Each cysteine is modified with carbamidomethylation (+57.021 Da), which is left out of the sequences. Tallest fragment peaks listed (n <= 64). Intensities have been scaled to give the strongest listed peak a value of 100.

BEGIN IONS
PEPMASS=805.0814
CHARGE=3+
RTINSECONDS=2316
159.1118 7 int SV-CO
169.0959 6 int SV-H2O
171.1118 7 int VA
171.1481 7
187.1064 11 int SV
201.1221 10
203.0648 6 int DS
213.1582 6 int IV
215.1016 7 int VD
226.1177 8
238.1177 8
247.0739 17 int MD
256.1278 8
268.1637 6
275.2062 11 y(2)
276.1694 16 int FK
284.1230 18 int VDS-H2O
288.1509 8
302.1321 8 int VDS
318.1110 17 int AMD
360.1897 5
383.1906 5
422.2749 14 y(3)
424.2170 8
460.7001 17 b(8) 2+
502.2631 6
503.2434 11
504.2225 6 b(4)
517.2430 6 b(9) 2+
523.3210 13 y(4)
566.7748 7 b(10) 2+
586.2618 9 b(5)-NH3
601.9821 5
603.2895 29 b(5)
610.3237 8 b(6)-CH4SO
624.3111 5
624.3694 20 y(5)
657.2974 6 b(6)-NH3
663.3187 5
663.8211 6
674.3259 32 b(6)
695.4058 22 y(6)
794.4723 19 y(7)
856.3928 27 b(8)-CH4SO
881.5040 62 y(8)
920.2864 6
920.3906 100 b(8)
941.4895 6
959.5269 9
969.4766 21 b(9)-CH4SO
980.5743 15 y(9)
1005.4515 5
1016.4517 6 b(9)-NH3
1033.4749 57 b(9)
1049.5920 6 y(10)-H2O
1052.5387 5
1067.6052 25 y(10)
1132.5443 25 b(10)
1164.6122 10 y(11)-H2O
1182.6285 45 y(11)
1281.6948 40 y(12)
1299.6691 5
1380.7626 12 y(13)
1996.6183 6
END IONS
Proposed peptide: KM(ox)NNVAMDIVVDSVSVATTFKK (0.99)
Elemental formula: C104H177N27O34S2 | Protein: FeS assembly protein SufB (Fjoh_1184, A5FKQ8) | Protein's organism: Flavobacterium johnsoniae | Neutral mass: 2412.222 Da | Order not fixed by the main ion series: K1-N4, M7-D8

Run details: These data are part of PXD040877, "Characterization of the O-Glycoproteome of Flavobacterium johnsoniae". Source organism: Flavobacterium johnsoniae UW101. Digestion: trypsin. The data come from Orbitrap Fusion Lumos.